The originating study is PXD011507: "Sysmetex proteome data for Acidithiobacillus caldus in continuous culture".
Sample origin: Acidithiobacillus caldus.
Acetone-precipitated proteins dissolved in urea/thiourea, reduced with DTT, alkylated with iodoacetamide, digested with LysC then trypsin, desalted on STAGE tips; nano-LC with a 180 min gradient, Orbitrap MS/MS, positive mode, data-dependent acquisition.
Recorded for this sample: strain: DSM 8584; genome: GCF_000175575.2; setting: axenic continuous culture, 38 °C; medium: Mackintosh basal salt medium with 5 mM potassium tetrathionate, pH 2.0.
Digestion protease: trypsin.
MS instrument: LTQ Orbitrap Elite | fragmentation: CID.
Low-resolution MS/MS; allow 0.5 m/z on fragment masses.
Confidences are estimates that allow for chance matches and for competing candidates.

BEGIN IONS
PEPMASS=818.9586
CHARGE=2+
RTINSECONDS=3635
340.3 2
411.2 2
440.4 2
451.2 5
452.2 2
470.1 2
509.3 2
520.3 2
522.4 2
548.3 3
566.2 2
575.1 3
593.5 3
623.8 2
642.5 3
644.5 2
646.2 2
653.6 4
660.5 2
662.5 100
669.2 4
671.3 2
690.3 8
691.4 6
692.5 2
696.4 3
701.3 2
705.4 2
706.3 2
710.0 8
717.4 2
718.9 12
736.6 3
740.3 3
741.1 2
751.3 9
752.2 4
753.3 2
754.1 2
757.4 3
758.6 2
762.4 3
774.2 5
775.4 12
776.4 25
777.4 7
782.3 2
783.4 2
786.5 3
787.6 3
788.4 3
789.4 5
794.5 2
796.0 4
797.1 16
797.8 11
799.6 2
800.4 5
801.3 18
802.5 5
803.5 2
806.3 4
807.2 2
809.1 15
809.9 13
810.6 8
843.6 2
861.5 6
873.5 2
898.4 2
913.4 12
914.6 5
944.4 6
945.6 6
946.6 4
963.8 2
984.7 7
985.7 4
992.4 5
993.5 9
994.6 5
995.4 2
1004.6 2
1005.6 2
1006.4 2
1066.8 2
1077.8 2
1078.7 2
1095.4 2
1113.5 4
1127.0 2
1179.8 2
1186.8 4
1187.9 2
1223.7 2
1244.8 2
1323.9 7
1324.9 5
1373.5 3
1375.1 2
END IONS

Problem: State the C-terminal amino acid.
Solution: Arginine, i.e. R.

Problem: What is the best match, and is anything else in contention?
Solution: LSIPLEAHPLDLYR
Estimated confidence: secure

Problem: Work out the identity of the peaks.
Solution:
662.5 y11(2+)
776.4 y6
913.4 y7
718.9 y12(2+)
777.4 y6 13C
861.5 b8
914.6 y7 13C
451.2 y3
1113.5 y9
1186.8 b11
843.6 b8-18
411.2 b4
566.2 y4
452.2 y3 13C
1187.9 b11 13C

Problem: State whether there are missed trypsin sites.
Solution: Zero missed sites.